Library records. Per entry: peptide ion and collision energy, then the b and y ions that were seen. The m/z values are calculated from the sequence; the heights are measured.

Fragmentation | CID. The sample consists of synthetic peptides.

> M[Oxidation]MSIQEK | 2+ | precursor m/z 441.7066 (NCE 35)
147.1128(4.0) [y1+]
276.1554(13.0) [y2+]
279.0832(30.0) [b2+]
302.6687(1.0) [y5++]
366.1152(8.0) [b3+]
404.2140(12.0) [y3+]
479.1992(2.0) [b4+]
517.2980(22.0) [y4+]
604.3301(100.0) [y5+]
607.2578(4.0) [b5+]
735.3705(8.0) [y6+]
736.3004(7.0) [b6+]

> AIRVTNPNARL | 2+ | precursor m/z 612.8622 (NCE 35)
271.1765(6.7) [b5++]
341.2296(26.7) [b3+]
359.2401(6.7) [y3+]
440.2980(6.7) [b4+]
520.8016(13.3) [y9++]
541.3456(13.3) [b5+]
547.3149(100.0) [b10++]
570.3358(60.0) [y5+]
577.3436(6.7) [y10++]
655.3886(73.3) [b6+]
684.3787(26.7) [y6+]
785.4265(40.0) [y7+]
866.4843(13.3) [b8+]
884.4948(60.0) [y8+]
937.5214(20.0) [b9+]

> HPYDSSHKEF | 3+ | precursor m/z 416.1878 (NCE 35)
166.0863(8.0) [y1+]
235.1190(11.0) [b2+]
280.6450(9.0) [y4++]
295.1288(2.0) [y2+]
324.1610(5.0) [y5++]
344.1403(2.0) [b6++]
367.6770(49.0) [y6++]
398.1823(33.0) [b3+]
423.2238(3.0) [y3+]
425.1905(1.0) [y7++]
476.7172(6.0) [b8++]
506.7222(5.0) [y8++]
513.2092(14.0) [b4+]
541.2385(31.0) [b9++]
555.2485(100.0) [y9++]
560.2827(7.0) [y4+]
600.2413(3.0) [b5+]
687.2733(2.0) [b6+]
734.3468(2.0) [y6+]
849.3737(3.0) [y7+]

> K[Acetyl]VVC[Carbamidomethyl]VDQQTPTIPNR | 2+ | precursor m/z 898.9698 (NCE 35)
270.1812(1.0) [b2+]
369.2496(12.0) [b3+]
386.2146(90.0) [y3+]
499.2987(4.0) [y4+]
500.2500(3.0) [b8++]
529.2803(2.0) [b4+]
600.3464(3.0) [y5+]
628.3487(6.0) [b5+]
634.8333(4.0) [y11++]
649.8241(3.0) [b11++]
697.3992(45.0) [y6+]
706.3661(3.0) [b12++]
714.8486(7.0) [y12++]
743.3756(5.0) [b6+]
764.3828(6.0) [y13++]
798.4468(17.0) [y7+]
811.9140(5.0) [b14++]
813.9171(11.0) [y14++]
871.4342(11.0) [b7+]
926.5054(6.0) [y8+]
999.4928(13.0) [b8+]
1054.5640(5.0) [y9+]
1100.5405(26.0) [b9+]
1169.5909(7.0) [y10+]
1197.5933(2.0) [b10+]
1268.6593(1.0) [y11+]
1298.6409(8.0) [b11+]
1411.7250(100.0) [b12+]
1428.6899(11.0) [y12+]
1527.7584(4.0) [y13+]
1622.8207(2.0) [b14+]

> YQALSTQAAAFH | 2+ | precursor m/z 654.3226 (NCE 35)
292.1292(40.0) [b2+]
303.1452(5.0) [y2+]
363.1663(35.0) [b3+]
374.1823(20.0) [y3+]
445.2194(13.0) [y4+]
476.2504(19.0) [b4+]
516.2565(15.0) [y5+]
563.2824(8.0) [b5+]
572.7909(3.0) [y11++]
644.3151(6.0) [y6+]
664.3301(1.0) [b6+]
745.3628(22.0) [y7+]
792.3887(6.0) [b7+]
832.3948(77.0) [y8+]
863.4258(5.0) [b8+]
934.4629(14.0) [b9+]
945.4789(39.0) [y9+]
1005.5000(4.0) [b10+]
1016.5160(100.0) [y10+]
1152.5684(3.0) [b11+]

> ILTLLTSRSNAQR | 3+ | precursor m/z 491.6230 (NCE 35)
227.1754(12.0) [b2+]
328.2231(3.0) [b3+]
366.1990(3.0) [y6++]
374.2146(1.0) [y3+]
441.3072(4.0) [b4+]
449.7896(5.0) [b8++]
460.2389(25.0) [y8++]
516.7809(24.0) [y9++]
550.3271(2.0) [b10++]
554.3912(3.0) [b5+]
573.3229(21.0) [y10++]
575.2896(4.0) [y5+]
623.8467(100.0) [y11++]
655.4389(1.0) [b6+]
680.3888(12.0) [y12++]

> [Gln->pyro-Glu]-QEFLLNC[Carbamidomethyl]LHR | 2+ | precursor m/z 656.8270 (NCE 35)
312.1779(16.0) [y2+]
350.1714(2.0) [y5++]
388.1503(38.0) [b3+]
406.7134(9.0) [y6++]
425.2619(11.0) [y3+]
463.2555(16.0) [y7++]
501.2344(38.0) [b4+]
536.7897(20.0) [y8++]
569.7711(1.0) [b9++]
585.2926(33.0) [y4+]
614.3184(12.0) [b5+]
699.3355(100.0) [y5+]
728.3614(3.0) [b6+]
812.4196(64.0) [y6+]
888.3920(10.0) [b7+]
925.5037(6.0) [y7+]
1138.5350(14.0) [b9+]

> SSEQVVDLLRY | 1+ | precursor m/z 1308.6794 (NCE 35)
432.1725(2.0) [b4+]
451.2664(3.0) [y3+]
531.2409(7.0) [b5+]
564.3504(100.0) [y4+]
630.3093(3.0) [b6+]
679.3774(7.0) [y5+]
745.3363(4.0) [b7+]
778.4457(3.0) [y6+]
858.4203(4.0) [b8+]
877.5142(2.0) [y7+]
971.5044(4.0) [b9+]
1005.5728(12.0) [y8+]
1127.6055(9.0) [b10+]
1134.6154(2.0) [y9+]